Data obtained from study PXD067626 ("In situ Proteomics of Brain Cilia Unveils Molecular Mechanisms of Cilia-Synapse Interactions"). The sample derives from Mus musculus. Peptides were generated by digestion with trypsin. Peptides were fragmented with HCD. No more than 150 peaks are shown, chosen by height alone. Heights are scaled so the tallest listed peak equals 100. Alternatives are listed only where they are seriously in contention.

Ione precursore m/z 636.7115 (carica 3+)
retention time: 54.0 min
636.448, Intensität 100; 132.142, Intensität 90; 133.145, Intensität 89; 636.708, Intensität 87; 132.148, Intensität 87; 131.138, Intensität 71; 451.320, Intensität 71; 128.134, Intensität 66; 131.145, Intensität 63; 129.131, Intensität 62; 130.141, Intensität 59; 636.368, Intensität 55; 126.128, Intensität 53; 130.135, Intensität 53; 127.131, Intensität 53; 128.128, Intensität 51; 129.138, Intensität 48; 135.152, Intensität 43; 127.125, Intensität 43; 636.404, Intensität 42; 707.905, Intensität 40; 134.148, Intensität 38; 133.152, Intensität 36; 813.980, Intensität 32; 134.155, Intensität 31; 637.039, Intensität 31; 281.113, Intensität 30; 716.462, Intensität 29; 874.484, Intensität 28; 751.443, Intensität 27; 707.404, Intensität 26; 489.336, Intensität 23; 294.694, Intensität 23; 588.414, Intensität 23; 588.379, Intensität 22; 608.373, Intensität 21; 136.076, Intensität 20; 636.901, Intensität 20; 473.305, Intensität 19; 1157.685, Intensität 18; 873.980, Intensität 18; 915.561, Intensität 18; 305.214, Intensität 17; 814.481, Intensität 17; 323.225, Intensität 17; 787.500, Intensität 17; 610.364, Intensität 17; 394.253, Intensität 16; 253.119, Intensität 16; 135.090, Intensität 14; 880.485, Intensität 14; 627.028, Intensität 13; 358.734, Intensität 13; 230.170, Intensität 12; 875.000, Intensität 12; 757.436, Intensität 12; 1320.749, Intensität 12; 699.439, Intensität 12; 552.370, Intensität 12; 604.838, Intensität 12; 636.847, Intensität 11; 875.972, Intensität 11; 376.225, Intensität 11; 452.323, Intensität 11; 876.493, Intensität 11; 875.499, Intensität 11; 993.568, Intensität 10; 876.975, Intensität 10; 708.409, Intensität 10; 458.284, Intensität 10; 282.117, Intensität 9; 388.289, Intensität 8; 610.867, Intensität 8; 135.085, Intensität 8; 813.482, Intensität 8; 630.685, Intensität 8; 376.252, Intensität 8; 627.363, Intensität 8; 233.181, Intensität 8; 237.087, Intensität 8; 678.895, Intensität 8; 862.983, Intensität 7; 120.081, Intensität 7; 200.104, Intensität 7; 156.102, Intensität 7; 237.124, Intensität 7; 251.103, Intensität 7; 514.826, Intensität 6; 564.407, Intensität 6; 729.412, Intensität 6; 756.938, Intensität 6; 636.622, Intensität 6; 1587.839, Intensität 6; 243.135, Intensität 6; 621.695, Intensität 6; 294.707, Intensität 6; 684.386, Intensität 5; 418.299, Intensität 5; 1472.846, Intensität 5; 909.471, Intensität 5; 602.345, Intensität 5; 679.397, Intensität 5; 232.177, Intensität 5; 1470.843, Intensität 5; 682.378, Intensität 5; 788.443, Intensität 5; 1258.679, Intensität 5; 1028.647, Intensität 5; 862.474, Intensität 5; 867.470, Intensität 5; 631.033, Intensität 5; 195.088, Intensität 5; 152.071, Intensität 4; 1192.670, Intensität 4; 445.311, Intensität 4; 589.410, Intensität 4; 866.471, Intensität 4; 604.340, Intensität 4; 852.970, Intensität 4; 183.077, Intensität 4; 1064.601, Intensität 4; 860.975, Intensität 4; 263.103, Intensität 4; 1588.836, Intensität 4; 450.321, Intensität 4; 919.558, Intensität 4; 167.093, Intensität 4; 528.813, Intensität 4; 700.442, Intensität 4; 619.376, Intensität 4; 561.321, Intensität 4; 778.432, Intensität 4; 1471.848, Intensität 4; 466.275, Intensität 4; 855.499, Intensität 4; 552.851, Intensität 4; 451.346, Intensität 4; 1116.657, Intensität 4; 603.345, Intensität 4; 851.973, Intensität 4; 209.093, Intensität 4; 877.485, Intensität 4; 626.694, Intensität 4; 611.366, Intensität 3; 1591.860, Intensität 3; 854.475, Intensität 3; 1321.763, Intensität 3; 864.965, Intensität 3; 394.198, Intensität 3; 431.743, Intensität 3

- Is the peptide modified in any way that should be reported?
  Yes, it bears a TMTpro tag on the N-terminus and a TMTpro tag on K11.

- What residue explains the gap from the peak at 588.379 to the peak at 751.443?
  The separation is 163.064, consistent with tyrosine (Y) at residue mass 163.063.

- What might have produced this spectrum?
    (+304.21)-ALVQAQLEYHK(+304.21) (prob. 99%)

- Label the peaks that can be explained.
  126.128 → reporter
127.125 → reporter
127.131 → reporter
128.128 → reporter
128.134 → reporter
129.131 → reporter
129.138 → reporter
130.135 → reporter
130.141 → reporter
131.138 → reporter
131.145 → reporter
132.142 → reporter
132.148 → reporter
133.145 → reporter
133.152 → reporter
134.148 → reporter
134.155 → reporter
135.152 → reporter
136.076 → imm Y
294.694 → y2^2
305.214 → intact tag
376.225 → y3^2
376.252 → b1
431.743 → y4-H2O^2
451.320 → y1
452.323 → y1 iso1
489.336 → b2
561.321 → y6^2
588.379 → y2
631.033 → prec-NH3^3
636.708 → prec^3
637.039 → prec^3 iso1
699.439 → b4-NH3
700.442 → b4-NH3 iso1
716.462 → b4
729.412 → b10^2
751.443 → y3
787.500 → b5
862.474 → y4-H2O
880.485 → y4
915.561 → b6
993.568 → y5
1028.647 → b7
1157.685 → b8
1192.670 → y7
1320.749 → b9
1321.763 → b9 iso1

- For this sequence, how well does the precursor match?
  The theoretical m/z is 636.7115, which gives an error of 0.0 ppm.

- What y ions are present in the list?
  y1, y2, y3, y4, y5, y6 and y7.

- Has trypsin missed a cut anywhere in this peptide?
  No.

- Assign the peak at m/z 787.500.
  m/z 787.500 corresponds to b5, i.e. the first 5 residues (ALVQA), charge 1+.